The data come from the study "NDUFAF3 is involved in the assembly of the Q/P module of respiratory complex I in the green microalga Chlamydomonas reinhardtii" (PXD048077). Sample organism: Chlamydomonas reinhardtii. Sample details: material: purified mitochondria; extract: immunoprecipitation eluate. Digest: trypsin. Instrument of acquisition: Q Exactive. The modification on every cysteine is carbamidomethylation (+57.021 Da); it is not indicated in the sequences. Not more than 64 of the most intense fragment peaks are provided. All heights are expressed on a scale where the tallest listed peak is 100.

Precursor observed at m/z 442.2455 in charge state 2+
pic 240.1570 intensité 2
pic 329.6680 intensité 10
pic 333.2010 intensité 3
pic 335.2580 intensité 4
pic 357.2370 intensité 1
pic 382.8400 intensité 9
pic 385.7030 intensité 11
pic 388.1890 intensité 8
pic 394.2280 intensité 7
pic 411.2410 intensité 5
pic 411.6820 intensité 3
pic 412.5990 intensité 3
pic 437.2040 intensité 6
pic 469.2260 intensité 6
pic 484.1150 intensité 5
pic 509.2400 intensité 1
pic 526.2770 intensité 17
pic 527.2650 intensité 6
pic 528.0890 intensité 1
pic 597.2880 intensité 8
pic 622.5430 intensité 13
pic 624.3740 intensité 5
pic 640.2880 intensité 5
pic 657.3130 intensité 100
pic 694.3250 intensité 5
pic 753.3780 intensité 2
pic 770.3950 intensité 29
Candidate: LLMDHVR
Estimated confidence: 98%
Modifications: none | Formula: C38H66N12O10S | Bond coverage: 4 of 6 | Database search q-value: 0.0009 | Protein: Acetyl-coenzyme A synthetase (CHLRE_07g353450v5, A8JFR9) | Position in protein: 598-604 | Residues whose order the peaks leave open: H5-R7
Marked peaks: y6^2 385.7030; y3 411.2410; y4-NH3 509.2400; y4 526.2770; y5-NH3 640.2880; y5 657.3130; y6-NH3 753.3780; y6 770.3950